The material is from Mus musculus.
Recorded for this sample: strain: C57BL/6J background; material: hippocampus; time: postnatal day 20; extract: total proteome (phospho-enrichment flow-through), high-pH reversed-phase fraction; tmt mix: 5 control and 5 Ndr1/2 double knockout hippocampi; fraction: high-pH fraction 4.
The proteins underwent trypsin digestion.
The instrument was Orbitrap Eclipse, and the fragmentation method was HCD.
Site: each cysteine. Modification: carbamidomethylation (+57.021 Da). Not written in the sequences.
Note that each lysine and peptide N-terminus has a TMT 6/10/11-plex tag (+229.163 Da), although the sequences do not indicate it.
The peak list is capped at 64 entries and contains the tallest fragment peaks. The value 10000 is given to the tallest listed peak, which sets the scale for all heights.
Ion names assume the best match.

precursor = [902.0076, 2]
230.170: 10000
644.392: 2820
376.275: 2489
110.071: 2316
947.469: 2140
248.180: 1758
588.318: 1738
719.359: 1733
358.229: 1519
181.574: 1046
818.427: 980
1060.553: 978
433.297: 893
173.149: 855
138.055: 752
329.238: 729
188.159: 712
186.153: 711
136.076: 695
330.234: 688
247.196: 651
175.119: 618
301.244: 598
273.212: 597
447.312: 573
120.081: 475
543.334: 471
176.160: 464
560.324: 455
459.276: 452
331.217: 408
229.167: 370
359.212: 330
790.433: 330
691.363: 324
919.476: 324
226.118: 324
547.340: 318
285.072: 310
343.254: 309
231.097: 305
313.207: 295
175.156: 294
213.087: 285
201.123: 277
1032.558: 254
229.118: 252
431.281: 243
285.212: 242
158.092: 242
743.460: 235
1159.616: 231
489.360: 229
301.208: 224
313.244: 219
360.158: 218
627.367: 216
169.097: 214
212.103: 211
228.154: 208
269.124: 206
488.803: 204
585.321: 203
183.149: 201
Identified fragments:
  376.275 y1
  433.297 y2
  547.340 y3
  644.392 y4
  743.460 y5
  358.229 b1
  459.276 b2
  588.318 b3
  719.359 b4
  818.427 b5
  947.469 b6
  1060.553 b7
  1159.616 b8
  627.367 y4-NH3
  330.234 a1
  431.281 a2
  560.324 a3
  691.363 a4
  790.433 a5
  919.476 a6
  1032.558 a7
  269.124 internal-PNG
  360.158 internal-EMV
  230.170 cleaved tag
Leading candidate: QTEMVELVPNGK - 0.99
Modifications: only the fixed ones | Molecular formula: C73[13C]8H137N17[15N]2O24S | Monoisotopic mass: 1802.0014 Da | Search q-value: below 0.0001 | From protein: Sodium-coupled neutral amino acid transporter 3 (Slc38a3, Q9DCP2) | Position in protein: 6-17 | Species: Mus musculus | Measured neutral mass: 1802.001 Da | Order taken from the database: none